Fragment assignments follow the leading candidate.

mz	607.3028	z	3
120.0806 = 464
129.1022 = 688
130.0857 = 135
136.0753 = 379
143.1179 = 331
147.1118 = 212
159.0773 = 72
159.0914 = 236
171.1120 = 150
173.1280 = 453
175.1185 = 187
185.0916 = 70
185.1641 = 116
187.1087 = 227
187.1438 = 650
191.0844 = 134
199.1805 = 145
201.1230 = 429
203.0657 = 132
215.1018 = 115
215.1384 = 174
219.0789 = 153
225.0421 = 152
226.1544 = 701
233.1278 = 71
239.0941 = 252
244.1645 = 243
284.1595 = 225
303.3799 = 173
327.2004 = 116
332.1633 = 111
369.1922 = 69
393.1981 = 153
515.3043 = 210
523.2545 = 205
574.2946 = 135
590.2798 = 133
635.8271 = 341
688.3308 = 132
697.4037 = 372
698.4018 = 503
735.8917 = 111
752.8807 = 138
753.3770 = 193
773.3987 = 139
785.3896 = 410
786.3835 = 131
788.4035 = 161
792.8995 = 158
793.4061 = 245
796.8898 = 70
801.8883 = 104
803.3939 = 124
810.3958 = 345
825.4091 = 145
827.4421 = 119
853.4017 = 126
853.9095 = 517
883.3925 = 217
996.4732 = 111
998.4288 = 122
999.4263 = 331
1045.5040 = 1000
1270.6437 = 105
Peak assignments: 175.1185 y1 +R, 574.2946 y5, 688.3308 y6 +N, 785.3896 y7 +P, 393.1981 y7²⁺, 1045.5040 y9 +PY, 523.2545 y9²⁺, 1270.6437 y11 +PK, 635.8271 y11²⁺, 752.8807 y13²⁺ +SF, 810.3958 y14²⁺ +D, 853.9095 y15²⁺ +S, 201.1230 b2 +LS, 801.8883 y14-NH3²⁺, 173.1280 a2, 120.0806 imm(F), 136.0753 imm(Y), 753.3770 y13²⁺+i
Candidate: LSDSFPKPYPNEQAAR
Confidence in the match: 0.99
Modifications: none; Molecular formula: C81H122N22O26; Calculated monoisotopic mass: 1818.8901 Da; Error: -1.9 ppm; Order taken from the database: S4-F5, P6-K7, P8-Y9, E12-A15

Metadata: Digestion of the proteins employed trypsin. For these spectra the fragmentation method was HCD.